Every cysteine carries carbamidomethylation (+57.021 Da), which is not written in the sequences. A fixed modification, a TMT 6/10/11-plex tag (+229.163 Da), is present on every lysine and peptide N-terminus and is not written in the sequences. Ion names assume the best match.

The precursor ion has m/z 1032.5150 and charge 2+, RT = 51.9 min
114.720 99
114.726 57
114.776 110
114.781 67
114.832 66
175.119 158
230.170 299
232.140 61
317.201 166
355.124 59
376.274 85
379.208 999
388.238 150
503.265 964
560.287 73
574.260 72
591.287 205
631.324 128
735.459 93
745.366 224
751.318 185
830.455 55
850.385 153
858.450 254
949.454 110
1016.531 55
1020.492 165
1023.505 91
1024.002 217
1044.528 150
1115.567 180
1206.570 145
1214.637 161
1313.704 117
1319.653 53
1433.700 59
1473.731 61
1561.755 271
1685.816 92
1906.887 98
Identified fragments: y3 379.208; b3 503.265; cleaved tag 230.170; y14 1561.755; b7 858.450; b6 745.366; precursor-NH3²⁺ 1024.002; y5 591.287; y6 751.318; b9 1115.567; b1 317.201; y9 1020.492; b10 1214.637; y1 175.119; y7 850.385; b2 388.238; b8 1044.528; y10 1206.570; b5 631.324; b11 1313.704; y8 949.454; b14 1685.816; precursor-H2O²⁺ 1023.505; b4 560.287; y5-NH3 574.260; y2 232.140; b12 1473.731; y12 1433.700; a7 830.455; a8 1016.531; y11 1319.653
Peptide candidates:
#1 SADGANLWAVVCPDFGR 0.99
Mods: only the fixed ones
Elemental formula: C88[13C]4H139N24[15N]O27S
Calculated mass: 2063.0097 Da
Mass error: +2.8 ppm
Share of listed intensity explained: 89%
Backbone bonds with an ion: 15 of 16
Protein match: WD40 repeat domain-containing protein (DQK91_09075, A0A6P1ZGB4)
Order taken from the database: P13-D14

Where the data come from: Sample from Oceanidesulfovibrio marinus. Sample details: run type: fraction series; strain: CS1; material: cells. Digestion of the proteins employed trypsin. Peptides were fragmented with HCD and the spectra were recorded on Q Exactive Plus.